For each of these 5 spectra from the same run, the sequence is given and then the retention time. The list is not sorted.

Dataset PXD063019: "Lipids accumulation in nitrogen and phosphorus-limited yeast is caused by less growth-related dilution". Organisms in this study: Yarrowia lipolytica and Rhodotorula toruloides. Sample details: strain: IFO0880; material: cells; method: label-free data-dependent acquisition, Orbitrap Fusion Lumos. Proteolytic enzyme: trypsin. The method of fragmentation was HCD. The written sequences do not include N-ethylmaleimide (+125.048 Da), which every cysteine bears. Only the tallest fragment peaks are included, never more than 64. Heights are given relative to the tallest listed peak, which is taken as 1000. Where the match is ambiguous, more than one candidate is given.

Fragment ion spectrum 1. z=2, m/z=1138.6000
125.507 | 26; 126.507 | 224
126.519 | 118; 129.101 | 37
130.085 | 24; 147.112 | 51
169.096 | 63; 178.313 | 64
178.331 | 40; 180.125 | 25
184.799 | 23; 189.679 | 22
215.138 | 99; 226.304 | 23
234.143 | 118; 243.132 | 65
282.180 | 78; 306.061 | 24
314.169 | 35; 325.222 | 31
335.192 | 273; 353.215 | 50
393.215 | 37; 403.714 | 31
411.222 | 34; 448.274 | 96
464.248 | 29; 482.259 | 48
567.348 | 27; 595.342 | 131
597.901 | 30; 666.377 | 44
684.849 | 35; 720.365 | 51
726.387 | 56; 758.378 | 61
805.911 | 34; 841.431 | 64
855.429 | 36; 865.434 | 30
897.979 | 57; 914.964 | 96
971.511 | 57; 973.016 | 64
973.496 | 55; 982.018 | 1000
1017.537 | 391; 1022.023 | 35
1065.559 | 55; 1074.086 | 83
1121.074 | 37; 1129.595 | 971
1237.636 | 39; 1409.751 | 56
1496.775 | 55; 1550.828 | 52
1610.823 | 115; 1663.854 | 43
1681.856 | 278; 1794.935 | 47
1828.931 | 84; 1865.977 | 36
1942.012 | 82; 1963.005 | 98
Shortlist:
  EIAPAIANSGVLREEMFITSK (prob. 99%)
Fragment annotation:
ion	m/z
y1-H2O	129.10
y1-NH3	130.09
y1	147.11
int(AP)	169.10
a2	215.14
y2	234.14
b2	243.13
int(IAP)	282.18
b3	314.17
y3	335.19
int(IAPA)	353.22
b4-H2O	393.22
b4	411.22
y4	448.27
b5-H2O	464.25
b5	482.26
a6	567.35
b6	595.34
b7	666.38
y6	726.39
y14²⁺	805.91
b16²⁺	841.43
y7	855.43
y16²⁺	897.98
b17²⁺	914.96
b18²⁺	971.51
y18-H2O²⁺	973.02
y18-NH3²⁺	973.50
y18²⁺	982.02
y19²⁺	1017.54
b19²⁺	1022.02
b20²⁺	1065.56
y20²⁺	1074.09
prec-H2O²⁺	1129.60
y12	1409.75
y13	1496.78
b15	1550.83
y14	1610.82
b16-H2O	1663.85
b16	1681.86
y16	1794.94
b17	1828.93
y17	1865.98
b18	1942.01
y18	1963.01
RT (min): 75.3

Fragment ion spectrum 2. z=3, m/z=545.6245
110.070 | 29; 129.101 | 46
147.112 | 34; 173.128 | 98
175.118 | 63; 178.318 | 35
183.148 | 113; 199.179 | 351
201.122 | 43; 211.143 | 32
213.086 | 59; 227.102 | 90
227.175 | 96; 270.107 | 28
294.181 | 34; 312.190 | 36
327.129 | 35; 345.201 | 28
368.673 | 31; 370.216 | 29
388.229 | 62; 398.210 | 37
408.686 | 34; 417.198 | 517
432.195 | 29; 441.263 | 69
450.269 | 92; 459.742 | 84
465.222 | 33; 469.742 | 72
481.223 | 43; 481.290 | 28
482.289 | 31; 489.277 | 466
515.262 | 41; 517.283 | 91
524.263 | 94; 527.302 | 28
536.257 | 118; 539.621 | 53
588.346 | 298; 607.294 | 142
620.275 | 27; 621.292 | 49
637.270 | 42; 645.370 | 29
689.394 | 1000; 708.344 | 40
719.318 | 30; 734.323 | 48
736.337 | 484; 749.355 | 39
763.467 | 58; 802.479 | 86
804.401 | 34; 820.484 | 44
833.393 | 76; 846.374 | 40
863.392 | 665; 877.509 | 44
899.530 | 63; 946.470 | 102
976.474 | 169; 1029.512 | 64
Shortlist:
  VNNHAAEPITVTNVR (prob. 99%)
Fragment annotation:
ion	m/z
imm. H	110.07
int(TV-CO)	173.13
y1	175.12
int(PI-CO)	183.15
int(TV)	201.12
int(PI)	211.14
int(EP)	227.10
int(PIT-H2O)	294.18
int(PIT)	312.19
y6²⁺	345.20
b7²⁺	368.67
y3-H2O	370.22
y3	388.23
b8-NH3²⁺	408.69
b8²⁺	417.20
y8-H2O²⁺	441.26
y8²⁺	450.27
b4	465.22
y4	489.28
b10-H2O²⁺	515.26
b10²⁺	524.26
b5	536.26
prec-H2O³⁺	539.62
y5	588.35
b6	607.29
y6	689.39
a7	708.34
b7	736.34
y7	802.48
b8	833.39
y8	899.53
b9	946.47
b10-H2O	1029.51
RT (min): 35.7

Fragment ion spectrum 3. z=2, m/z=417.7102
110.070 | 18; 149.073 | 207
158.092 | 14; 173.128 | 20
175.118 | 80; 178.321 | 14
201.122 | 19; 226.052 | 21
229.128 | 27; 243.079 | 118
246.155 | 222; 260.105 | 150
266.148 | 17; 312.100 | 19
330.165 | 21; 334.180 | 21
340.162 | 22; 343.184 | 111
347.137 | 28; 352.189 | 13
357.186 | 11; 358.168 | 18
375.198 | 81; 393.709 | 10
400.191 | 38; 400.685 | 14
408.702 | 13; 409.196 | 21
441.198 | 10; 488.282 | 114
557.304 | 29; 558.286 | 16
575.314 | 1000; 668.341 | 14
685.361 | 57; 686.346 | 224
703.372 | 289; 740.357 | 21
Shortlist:
  MQSLEAR (prob. 99%)
Fragment annotation:
ion	m/z
y1-NH3	158.09
int(SL-CO)	173.13
y1	175.12
int(SL)	201.12
y2-NH3	229.13
b2-NH3	243.08
y2	246.16
b2	260.11
int(SLE)	330.17
y6-H2O²⁺	343.18
b3	347.14
y6²⁺	352.19
y3-H2O	357.19
y3-NH3	358.17
y3	375.20
prec-H2O²⁺	408.70
prec-NH3²⁺	409.20
y4	488.28
y5-H2O	557.30
y5-NH3	558.29
y5	575.31
y6-H2O	685.36
y6-NH3	686.35
y6	703.37
RT (min): 21.8

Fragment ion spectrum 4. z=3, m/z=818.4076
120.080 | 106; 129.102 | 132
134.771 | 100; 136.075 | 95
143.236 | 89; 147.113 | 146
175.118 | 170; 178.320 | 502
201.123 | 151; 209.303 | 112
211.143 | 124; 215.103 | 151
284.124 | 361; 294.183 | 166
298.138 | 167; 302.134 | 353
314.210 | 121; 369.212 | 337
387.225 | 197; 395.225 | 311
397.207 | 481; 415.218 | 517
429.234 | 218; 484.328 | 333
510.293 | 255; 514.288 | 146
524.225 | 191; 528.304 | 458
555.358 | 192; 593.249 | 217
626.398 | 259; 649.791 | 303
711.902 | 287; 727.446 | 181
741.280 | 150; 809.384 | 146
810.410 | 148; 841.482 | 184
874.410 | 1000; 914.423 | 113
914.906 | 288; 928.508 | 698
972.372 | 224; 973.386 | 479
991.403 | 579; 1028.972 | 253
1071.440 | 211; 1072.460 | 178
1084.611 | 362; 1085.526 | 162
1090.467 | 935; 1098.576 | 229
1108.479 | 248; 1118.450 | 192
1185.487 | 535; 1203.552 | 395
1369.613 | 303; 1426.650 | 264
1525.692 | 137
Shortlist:
  DEDRDCIVNLAGVSNTAAPIVR (prob. 99%)
Fragment annotation:
ion	m/z
y1	175.12
y4	484.33
y5	555.36
b9²⁺	593.25
y6	626.40
b10²⁺	649.79
y7	727.45
y8	841.48
b16²⁺	914.42
y9	928.51
b7	972.37
b8	1071.44
y11	1084.61
b9	1185.49
b11	1369.61
b12	1426.65
b13	1525.69
RT (min): 81.7

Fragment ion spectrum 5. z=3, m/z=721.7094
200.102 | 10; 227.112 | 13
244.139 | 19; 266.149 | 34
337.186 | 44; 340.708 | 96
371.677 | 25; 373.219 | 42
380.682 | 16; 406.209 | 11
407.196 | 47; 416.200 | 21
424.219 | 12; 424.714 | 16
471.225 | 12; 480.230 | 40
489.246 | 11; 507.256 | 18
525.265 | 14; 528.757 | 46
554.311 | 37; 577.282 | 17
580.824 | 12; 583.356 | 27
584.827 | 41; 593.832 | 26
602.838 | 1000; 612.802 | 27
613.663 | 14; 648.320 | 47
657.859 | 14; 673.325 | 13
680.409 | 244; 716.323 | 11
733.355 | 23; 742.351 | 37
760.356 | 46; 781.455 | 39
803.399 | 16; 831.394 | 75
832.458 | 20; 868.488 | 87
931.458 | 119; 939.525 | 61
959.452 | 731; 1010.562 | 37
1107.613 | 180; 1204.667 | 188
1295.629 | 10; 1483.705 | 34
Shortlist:
  SRPSTSGSAQPPAASTPPIPTR (prob. 99%)
Fragment annotation:
ion	m/z
int(AQ)	200.10
b2-NH3	227.11
b2	244.14
int(PPA)	266.15
int(PPAA)	337.19
y6²⁺	340.71
b8-H2O²⁺	371.68
y3	373.22
b8²⁺	380.68
b9-H2O²⁺	407.20
b9²⁺	416.20
int(PPAAS)	424.22
b10-H2O²⁺	471.23
b10²⁺	480.23
int(PPAAST)	525.27
b11²⁺	528.76
y11²⁺	554.31
b12²⁺	577.28
y5	583.36
y12-H2O²⁺	593.83
y12²⁺	602.84
b13²⁺	612.80
b14²⁺	648.32
y13-H2O²⁺	657.86
b7	673.33
y6	680.41
b16-H2O²⁺	733.36
b8	760.36
y7	781.46
a9	803.40
b9	831.39
y8	868.49
a10	931.46
y9	939.53
b10	959.45
y10	1010.56
y11	1107.61
y12	1204.67
b14	1295.63
b16	1483.71
RT (min): 37.9